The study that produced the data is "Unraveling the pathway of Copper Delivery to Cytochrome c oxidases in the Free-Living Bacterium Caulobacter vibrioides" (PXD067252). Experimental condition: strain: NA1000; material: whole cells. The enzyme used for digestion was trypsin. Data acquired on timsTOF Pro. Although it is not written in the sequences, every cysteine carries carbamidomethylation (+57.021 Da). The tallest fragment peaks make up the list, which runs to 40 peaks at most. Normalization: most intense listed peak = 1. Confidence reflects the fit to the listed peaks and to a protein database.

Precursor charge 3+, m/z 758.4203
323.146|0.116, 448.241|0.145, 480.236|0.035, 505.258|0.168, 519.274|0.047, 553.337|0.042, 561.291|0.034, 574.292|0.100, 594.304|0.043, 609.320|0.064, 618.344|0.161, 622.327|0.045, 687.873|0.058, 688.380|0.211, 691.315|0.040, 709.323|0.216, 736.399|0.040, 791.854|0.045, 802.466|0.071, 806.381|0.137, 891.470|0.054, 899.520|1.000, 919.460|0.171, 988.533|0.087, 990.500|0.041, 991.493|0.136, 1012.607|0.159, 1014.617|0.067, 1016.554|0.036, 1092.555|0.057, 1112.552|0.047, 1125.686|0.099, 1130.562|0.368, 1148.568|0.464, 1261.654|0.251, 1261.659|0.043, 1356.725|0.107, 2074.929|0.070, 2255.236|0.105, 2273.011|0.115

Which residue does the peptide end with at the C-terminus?
Lysine, i.e. K.

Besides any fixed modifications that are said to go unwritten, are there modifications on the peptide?
No reportable modification.

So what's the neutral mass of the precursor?
(m/z − 1.00728) × 3 = 2272.239 Da.

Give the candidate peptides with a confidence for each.
GGHAGTLDPLATGILPIALGEATK
Certainty: almost certain

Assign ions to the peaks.
448.241  y4
505.258  y5
618.344  y6
802.466  y8
899.520  y9
1012.607  y10
1125.686  y11
323.146  b4
594.304  b7
709.323  b8
806.381  b9
919.460  b10
990.500  b11
1148.568  b13
1261.654  b14
687.873  b15++
736.399  b16++
691.315  b8-H2O
1130.562  b13-H2O
622.327  b14-H2O++
1356.725  b15-H2O
891.470  a10
553.337  internal-PLATGI

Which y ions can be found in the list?
y4, y5, y6, y8, y9, y10 and y11.

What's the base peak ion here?
The ion y9 accounts for m/z 899.520: the last 9 residues (PIALGEATK), charge 1+.

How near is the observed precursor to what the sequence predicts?
That is an error of -1.6 ppm, since the calculated m/z is 758.4215.

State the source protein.
tRNA pseudouridine synthase B (truB, P58063), residues 40 to 63.